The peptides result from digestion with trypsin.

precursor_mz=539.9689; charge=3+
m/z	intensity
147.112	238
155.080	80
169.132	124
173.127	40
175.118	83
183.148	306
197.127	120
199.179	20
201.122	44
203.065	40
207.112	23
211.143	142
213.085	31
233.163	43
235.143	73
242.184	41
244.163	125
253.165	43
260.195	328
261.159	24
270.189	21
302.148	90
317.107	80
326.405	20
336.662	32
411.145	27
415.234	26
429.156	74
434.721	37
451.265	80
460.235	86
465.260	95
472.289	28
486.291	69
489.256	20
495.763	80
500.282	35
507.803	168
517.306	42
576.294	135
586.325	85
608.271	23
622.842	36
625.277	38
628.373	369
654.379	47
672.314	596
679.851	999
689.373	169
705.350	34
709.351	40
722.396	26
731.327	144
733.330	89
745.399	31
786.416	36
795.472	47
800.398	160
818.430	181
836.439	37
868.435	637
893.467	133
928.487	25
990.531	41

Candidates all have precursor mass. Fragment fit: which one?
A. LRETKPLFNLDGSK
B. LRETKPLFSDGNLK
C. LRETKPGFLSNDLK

Candidate C. Matched ions (b and y): 7 for A, 10 for B and 12 for C.

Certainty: 99%
Peaks accounted for: 147.112 -> y1, 155.080 -> int(PG), 173.127 -> int(LS-28), 201.122 -> int(LS), 233.163 -> int(FL-28), 242.184 -> y2-18, 253.165 -> b2-17, 260.195 -> y2, 261.159 -> int(FL), 270.189 -> b2, 302.148 -> int(PGF), 317.107 -> int(SND), 465.260 -> b8^2, 495.763 -> y9^2, 500.282 -> b4, 576.294 -> y5, 628.373 -> b5, 679.851 -> b12^2, 689.373 -> y6, 818.430 -> y7-18, 836.439 -> y7, 893.467 -> y8